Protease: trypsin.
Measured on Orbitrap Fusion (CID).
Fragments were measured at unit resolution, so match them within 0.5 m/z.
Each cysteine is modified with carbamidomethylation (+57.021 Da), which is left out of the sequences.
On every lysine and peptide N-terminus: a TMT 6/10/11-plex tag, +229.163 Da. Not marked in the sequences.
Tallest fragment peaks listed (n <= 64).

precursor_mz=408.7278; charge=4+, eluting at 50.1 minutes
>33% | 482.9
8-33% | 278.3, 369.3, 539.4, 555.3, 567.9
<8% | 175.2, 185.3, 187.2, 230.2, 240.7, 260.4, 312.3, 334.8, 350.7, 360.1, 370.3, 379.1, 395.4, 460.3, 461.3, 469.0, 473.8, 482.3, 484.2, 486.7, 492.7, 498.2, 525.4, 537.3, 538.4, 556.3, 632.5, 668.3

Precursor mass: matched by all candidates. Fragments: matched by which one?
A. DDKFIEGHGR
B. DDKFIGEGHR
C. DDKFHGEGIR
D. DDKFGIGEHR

B
Matched b and y ions per candidate: 12 for A, 15 for B, 7 for C and 9 for D.

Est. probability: 99%
Peak annotations:
ion	m/z
y(3)²⁺	185.3
y(5)²⁺	278.3
y(6)²⁺	334.8
y(3)	369.3
y(3) iso1	370.3
b(2)	460.3
b(2) iso1	461.3
b(4)²⁺	482.9
y(4)	498.2
y(5)-H2O	537.3
b(5)²⁺	539.4
y(5)	555.3
y(5) iso1	556.3
b(6)²⁺	567.9
b(7)²⁺	632.5